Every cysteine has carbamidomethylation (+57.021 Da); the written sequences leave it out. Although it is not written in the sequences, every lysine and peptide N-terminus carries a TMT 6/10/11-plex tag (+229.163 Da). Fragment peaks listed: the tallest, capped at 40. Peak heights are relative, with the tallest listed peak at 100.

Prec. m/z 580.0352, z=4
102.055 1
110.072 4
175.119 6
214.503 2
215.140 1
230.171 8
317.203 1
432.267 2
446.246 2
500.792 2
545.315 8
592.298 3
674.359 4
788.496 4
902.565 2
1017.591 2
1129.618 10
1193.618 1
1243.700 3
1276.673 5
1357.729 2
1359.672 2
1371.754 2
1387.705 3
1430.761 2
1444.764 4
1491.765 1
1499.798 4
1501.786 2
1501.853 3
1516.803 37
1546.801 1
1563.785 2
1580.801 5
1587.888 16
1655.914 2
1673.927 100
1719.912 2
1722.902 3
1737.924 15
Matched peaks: y1 at 175.119, y5 at 902.565, y6 at 1017.591, y9 at 1276.673, y11 at 1491.765, b2 at 432.267, b3 at 592.298, y6-NH3^2+ at 500.792, y10-NH3 at 1387.705, imm E at 102.055, cleaved tag at 230.171
Likeliest peptide: TTCM[Oxidation]SSQGSDDEQIKR (fairly high, 90%)
Modifications: oxidation on M4
Formula: C86[13C]8H159N25[15N]2O36S2
Calculated mass: 2316.1092 Da
Error: +1.1 ppm
Bonds covered: 7 of 15
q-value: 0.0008
Protein match: Septin-10 (SEPTIN10, Q9P0V9)
Protein positions: 20-35

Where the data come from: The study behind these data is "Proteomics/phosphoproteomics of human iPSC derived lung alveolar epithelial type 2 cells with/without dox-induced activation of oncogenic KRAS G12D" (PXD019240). This one is from Homo sapiens. Sample details: strain: iPSC line with NKX2-1 GFP and SFTPC tdTomato reporters; material: iPSC-derived alveolar epithelial type 2 cells; genotype: doxycycline-inducible KRAS G12D in AAVS1; extract: whole proteome; tmt mix: doxycycline vs vehicle. For digestion, trypsin was used. Instrument for these spectra: Q Exactive HF-X. Where isotope peaks gave a fragment's charge, it was converted to its singly charged m/z.